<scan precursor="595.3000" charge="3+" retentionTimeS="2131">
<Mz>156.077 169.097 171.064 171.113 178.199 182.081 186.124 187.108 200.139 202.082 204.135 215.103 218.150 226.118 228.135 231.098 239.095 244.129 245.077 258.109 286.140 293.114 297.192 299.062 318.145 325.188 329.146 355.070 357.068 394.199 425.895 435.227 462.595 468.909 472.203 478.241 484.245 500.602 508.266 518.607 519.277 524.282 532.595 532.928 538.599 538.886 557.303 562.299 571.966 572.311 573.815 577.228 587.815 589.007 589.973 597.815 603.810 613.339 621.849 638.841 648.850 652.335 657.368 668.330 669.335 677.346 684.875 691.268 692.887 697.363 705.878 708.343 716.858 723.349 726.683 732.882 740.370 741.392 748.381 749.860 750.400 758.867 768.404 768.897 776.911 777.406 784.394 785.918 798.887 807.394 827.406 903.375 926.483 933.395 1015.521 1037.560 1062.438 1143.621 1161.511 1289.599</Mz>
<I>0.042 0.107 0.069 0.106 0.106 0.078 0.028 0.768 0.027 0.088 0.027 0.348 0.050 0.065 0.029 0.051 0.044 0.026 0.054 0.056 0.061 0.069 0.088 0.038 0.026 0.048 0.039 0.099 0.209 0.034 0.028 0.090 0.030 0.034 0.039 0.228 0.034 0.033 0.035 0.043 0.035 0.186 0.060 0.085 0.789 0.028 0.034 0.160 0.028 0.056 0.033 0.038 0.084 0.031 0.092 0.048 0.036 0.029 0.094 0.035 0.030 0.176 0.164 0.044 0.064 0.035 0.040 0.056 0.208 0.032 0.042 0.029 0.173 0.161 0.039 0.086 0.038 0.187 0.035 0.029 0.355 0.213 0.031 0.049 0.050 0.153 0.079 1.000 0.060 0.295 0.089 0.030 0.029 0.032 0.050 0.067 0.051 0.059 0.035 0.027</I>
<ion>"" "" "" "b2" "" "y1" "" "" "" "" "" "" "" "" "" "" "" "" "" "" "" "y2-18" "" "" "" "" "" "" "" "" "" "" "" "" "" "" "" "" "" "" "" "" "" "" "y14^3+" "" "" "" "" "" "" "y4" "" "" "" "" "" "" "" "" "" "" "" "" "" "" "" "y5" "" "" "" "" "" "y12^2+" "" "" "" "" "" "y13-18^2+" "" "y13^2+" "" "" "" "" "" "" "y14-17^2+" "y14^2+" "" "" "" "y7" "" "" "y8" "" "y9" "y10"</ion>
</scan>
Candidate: AVPAGVKVEEINHEEY, probability 90%
Modifications: none
Formula: C79H122N20O27
Matched intensity: 21%
Species: Physcomitrium patens
Precursor neutral mass: 1782.878 Da
Residues whose order the peaks leave open: A1-V2, G5-V6, E10-I11, H13-E15

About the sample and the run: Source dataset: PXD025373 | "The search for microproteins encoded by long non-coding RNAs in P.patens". Taxon: Physcomitrium patens. Peptidomic mass spectrometry of the moss Physcomitrella patens was used to validate translation of small open reading frames predicted in long non-coding RNAs. Experimental condition: material: gametophore; extract: endogenous peptides. Digestion: none; peptides measured without protease treatment. Instrument: Q Exactive HF (fragmentation by HCD).